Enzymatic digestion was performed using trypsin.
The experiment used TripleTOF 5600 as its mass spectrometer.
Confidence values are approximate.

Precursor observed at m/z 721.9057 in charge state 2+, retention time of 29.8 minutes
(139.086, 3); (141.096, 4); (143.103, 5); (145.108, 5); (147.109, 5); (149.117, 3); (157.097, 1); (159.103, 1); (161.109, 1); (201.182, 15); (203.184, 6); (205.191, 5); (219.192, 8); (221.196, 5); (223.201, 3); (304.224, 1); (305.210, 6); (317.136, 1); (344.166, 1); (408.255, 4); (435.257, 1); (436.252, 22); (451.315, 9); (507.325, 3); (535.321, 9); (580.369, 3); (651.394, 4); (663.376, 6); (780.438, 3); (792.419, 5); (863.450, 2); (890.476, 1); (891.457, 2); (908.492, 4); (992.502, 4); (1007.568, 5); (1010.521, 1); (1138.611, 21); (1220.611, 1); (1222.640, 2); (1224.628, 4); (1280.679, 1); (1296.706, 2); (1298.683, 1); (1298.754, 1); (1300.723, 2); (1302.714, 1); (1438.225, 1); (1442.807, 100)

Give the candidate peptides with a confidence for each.
(itraq8)-MVQEAEK(itraq8), probability 99%

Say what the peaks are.
parent at 1442.807, b1 at 436.252, b2 at 535.321, y1 at 451.315, b3 at 663.376, cleaved tag at 305.210, b4 at 792.419, y6 at 1007.568, a1 at 408.255, b6 at 992.502, y3 at 651.394, y5 at 908.492, a2 at 507.325, y4 at 780.438, y2 at 580.369, b5 at 863.450, y5-NH3 at 891.457, y5-H2O at 890.476

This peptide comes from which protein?
Heat shock cognate 71 kDa protein (HSPA8, P11142), residues 518 to 524 (not unique: other genes encoding it, 1).

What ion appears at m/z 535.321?
At m/z 535.321: b2, corresponding to the first 2 residues (MV), charge 1+.

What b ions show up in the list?
b1, b2, b3, b4, b5 and b6.